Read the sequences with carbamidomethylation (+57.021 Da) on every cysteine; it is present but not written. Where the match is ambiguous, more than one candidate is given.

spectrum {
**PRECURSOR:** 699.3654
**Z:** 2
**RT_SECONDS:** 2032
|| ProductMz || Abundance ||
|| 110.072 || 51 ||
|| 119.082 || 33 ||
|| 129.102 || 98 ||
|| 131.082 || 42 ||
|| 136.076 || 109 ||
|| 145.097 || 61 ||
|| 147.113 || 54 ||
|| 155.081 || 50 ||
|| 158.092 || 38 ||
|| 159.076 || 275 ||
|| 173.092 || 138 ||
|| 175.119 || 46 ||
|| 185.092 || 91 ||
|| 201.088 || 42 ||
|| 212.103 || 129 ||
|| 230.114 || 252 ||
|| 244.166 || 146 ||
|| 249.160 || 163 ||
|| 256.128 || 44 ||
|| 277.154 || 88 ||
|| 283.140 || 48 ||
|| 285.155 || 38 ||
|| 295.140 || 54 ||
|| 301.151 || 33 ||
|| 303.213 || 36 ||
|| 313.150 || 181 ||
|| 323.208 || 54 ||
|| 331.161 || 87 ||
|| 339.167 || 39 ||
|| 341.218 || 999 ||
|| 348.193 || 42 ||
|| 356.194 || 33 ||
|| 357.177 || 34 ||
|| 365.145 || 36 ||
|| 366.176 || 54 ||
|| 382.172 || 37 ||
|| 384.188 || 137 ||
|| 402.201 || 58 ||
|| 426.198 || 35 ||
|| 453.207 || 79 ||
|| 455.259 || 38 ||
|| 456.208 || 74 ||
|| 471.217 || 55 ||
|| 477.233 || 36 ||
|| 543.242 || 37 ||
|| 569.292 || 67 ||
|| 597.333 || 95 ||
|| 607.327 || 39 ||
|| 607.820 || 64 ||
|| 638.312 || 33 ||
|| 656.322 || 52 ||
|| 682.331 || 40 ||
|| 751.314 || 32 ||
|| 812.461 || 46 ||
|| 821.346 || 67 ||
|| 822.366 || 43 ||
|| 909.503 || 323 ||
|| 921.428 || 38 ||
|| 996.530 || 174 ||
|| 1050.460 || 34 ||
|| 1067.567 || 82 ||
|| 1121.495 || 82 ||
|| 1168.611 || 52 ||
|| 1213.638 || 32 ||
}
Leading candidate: TGATASPSAEALPPK 99%
Chemical formula: C60H100N16O22
Monoisotopic mass: 1396.7198 Da
Error: -2.5 ppm
Backbone bonds with an ion: 8 of 14
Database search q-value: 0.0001
Species: Mus musculus
Neutral mass: 1396.716 Da
Stretches of unproven order: T1-G2, P7-L12
Fragment ions: y1-H2O at 129.102 | a2 at 131.082 | AT-CO internal at 145.097 | y1 at 147.113 | AT-H2O internal at 155.081 | b2 at 159.076 | AT internal at 173.092 | SP internal at 185.092 | AE internal at 201.088 | b3-H2O at 212.103 | b3 at 230.114 | y2 at 244.166 | ASP internal at 256.128 | GATA internal at 301.151 | b4-H2O at 313.150 | y3-H2O at 323.208 | b4 at 331.161 | y3 at 341.218 | TASP internal at 357.177 | b5-H2O at 384.188 | b5 at 402.201 | y9++ at 455.259 | PSAEA internal at 456.208 | b6-H2O at 471.217 | PSAEAL internal at 569.292 | y9 at 909.503 | y10 at 996.530 | y11 at 1067.567 | y12 at 1168.611

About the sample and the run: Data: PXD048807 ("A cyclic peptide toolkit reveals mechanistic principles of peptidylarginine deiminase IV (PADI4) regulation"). Sample origin: Mus musculus. The sample: strain: E14 mouse embryonic stem cells; material: cell lysate; genotype: stable expression of human PADI4; extract: cyclic peptide pull-down. Enzyme: trypsin. The peptide ions were fragmented by HCD; the mass spectrometer was Q Exactive.